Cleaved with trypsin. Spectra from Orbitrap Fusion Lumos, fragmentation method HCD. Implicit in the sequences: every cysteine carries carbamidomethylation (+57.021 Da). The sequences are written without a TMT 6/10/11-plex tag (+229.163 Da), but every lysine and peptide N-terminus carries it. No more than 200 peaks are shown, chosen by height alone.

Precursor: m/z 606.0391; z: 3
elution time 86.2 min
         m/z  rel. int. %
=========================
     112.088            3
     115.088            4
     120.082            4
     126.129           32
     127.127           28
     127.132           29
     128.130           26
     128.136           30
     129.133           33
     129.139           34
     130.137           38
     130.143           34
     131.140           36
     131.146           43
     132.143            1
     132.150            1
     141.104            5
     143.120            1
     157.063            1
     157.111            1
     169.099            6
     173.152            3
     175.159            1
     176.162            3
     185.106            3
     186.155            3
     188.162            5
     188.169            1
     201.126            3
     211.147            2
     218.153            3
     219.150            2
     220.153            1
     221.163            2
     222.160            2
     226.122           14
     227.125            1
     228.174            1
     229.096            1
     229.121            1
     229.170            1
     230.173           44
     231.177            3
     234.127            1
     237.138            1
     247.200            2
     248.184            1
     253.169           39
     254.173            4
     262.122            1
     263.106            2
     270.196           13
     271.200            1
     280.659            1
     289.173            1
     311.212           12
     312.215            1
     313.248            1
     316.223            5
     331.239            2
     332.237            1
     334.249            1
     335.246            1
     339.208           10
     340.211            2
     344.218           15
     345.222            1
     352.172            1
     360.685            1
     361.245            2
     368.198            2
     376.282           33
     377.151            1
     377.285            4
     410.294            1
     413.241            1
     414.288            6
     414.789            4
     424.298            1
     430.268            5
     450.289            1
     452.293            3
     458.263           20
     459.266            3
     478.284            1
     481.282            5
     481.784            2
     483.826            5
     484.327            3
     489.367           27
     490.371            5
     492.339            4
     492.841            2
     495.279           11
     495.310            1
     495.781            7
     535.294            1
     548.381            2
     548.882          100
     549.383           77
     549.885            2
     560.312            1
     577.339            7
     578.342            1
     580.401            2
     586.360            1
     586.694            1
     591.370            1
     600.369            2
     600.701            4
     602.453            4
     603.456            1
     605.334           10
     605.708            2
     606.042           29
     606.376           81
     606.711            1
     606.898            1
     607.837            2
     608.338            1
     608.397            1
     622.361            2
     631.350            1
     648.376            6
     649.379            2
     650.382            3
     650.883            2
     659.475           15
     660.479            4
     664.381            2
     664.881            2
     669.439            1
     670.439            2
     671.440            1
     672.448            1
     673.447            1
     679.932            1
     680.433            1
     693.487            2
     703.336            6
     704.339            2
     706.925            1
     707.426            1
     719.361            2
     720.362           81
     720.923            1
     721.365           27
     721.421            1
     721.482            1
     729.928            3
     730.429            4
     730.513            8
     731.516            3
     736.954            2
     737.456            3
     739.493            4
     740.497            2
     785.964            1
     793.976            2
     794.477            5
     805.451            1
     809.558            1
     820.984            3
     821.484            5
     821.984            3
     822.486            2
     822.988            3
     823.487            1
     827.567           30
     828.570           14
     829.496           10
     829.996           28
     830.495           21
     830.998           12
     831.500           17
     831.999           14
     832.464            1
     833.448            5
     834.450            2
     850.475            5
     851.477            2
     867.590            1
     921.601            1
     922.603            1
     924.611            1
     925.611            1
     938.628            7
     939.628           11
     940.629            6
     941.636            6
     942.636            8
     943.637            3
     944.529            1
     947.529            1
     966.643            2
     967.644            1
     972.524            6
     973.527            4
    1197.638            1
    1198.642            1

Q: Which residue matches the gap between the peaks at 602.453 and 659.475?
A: Gap of 57.022 observed, consistent with residue mass 57.021 for glycine (G).

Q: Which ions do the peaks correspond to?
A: 112.088 = imm. R-17; 120.082 = imm. F; 126.129 = tag reporter; 127.127 = tag reporter; 127.132 = tag reporter; 128.130 = tag reporter; 128.136 = tag reporter; 129.133 = tag reporter; 129.139 = tag reporter; 130.137 = tag reporter; 130.143 = tag reporter; 131.140 = tag reporter; 131.146 = tag reporter; 132.143 = tag reporter 13C; 132.150 = tag reporter 13C; 141.104 = int(PA-28); 169.099 = int(PA); 201.126 = int(DL-28); 226.122 = int(PAG); 227.125 = int(PAG) 13C; 229.121 = int(DL); 230.173 = tag ion; 231.177 = tag ion 13C; 234.127 = int(NF-28); 262.122 = int(NF); 263.106 = int(FD); 270.196 = int(LR); 271.200 = int(LR) 13C; 316.223 = a1; 339.208 = int(PAGI); 340.211 = int(PAGI) 13C; 344.218 = b1; 345.222 = b1 13C; 376.282 = y1; 377.151 = int(NFD); 377.285 = y1 13C; 414.288 = y6^2; 414.789 = y6^2 13C; 430.268 = a2; 452.293 = int(PAGII); 458.263 = b2; 459.266 = b2 13C; 483.826 = y7-17^2; 484.327 = y7-17^2 13C; 489.367 = y2; 490.371 = y2 13C; 492.339 = y7^2; 492.841 = y7^2 13C; 495.279 = b6^2; 495.781 = b6^2 13C; 535.294 = b7-17^2; 548.882 = y8^2; 549.383 = y8^2 13C; 549.885 = y8^2 13C2; 577.339 = a3; 578.342 = a3 13C; 600.369 = prec-17^3; 600.701 = prec-17^3 13C; 602.453 = y3; 603.456 = y3 13C; 606.042 = prec^3; 607.837 = b9^2; 608.338 = b9^2 13C; 659.475 = y4; 660.479 = y4 13C; 664.381 = b10^2; 664.881 = b10^2 13C; 679.932 = y10^2; 680.433 = y10^2 13C; 703.336 = b4-17; 704.339 = b4-17 13C; 720.362 = b4; 720.923 = b11^2; 721.365 = b4 13C; 721.421 = b11^2 13C; 730.513 = y5; 731.516 = y5 13C; 736.954 = y11^2; 737.456 = y11^2 13C; 805.451 = a5; 827.567 = y6; 828.570 = y6 13C; 833.448 = b5; 834.450 = b5 13C; 966.643 = y7-17; 967.644 = y7-17 13C; 972.524 = b6-17; 973.527 = b6-17 13C; 1197.638 = b9-17; 1198.642 = b9-17 13C

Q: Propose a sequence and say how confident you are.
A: NNFDLRPAGIIK
Confidence in the match: very strong, 99%
Other possibilities: none in contention

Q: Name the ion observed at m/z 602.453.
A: The peak at m/z 602.453 is the ion y3, which here means the last 3 residues (IIK), charge 1+.